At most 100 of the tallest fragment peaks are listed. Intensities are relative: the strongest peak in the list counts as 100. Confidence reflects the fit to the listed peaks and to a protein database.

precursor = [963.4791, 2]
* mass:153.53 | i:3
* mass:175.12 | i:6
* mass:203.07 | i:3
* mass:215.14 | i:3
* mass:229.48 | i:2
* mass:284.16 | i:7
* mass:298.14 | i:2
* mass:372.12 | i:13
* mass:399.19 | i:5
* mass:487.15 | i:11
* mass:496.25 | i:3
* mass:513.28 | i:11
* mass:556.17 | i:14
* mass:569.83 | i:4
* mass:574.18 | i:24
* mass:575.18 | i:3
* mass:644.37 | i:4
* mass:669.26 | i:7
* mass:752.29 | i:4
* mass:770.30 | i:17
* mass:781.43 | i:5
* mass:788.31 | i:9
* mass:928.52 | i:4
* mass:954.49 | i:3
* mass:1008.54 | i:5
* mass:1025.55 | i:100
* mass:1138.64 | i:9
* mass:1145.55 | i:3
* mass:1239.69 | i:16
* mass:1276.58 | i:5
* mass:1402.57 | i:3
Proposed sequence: C(pyrocam)DLDSLTIPFHNLIER
Confidence: 70%
Runners-up: nothing close
Measured neutral mass: 1924.944 Da
Peak identities:
175.12,y1
372.12,b3
487.15,b4
513.28,y8²⁺
556.17,b5-H2O
569.83,y9²⁺
574.18,b5
644.37,y5
669.26,b6-H2O
770.30,b7-H2O
781.43,y6
788.31,b7
1008.54,y8-NH3
1025.55,y8
1138.64,y9
1239.69,y10

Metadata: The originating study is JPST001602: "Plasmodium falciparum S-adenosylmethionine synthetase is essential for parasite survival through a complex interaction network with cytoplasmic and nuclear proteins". Experimental condition: organism: Plasmodium falciparum; strain: NF54; extract: streptavidin pull-down of biotinylated proteins; method: nanoLC-MS/MS Orbitrap Exploris 480 DDA positive mode. Proteins were cut into peptides with trypsin. Method used for fragmentation: HCD.